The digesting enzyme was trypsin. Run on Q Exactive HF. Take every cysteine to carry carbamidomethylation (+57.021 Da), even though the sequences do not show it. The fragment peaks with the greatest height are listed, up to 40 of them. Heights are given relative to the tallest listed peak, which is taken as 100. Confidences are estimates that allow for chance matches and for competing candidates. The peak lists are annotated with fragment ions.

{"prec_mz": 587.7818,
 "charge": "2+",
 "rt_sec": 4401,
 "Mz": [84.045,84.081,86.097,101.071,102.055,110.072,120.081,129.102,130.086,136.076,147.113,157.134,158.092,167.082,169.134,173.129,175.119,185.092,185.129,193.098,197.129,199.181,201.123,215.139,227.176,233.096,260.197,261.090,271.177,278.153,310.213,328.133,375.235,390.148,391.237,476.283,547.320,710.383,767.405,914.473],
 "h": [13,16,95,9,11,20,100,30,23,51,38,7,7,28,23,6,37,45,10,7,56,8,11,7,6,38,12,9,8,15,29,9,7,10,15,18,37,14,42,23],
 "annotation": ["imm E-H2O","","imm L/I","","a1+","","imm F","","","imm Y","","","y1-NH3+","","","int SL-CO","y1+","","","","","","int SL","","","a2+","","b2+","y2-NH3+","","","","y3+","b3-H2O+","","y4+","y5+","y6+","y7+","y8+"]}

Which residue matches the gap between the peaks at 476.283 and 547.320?
The interval measures 71.037 and matches alanine (A), residue mass 71.037.

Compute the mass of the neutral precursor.
By the relation M = (m/z − 1.00728) × 2, M is 1173.549 Da.

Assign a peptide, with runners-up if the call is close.
EMFGYATSLR
Match probability: 99%
Lower-ranked matches: none

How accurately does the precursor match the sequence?
+0.2 ppm, based on a calculated m/z of 587.7817.

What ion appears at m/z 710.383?
The peak at m/z 710.383 comes from y6+, that is, the last 6 residues (YATSLR), charge 1+.

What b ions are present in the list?
b2.

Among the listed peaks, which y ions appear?
y1, y3, y4, y5, y6, y7 and y8.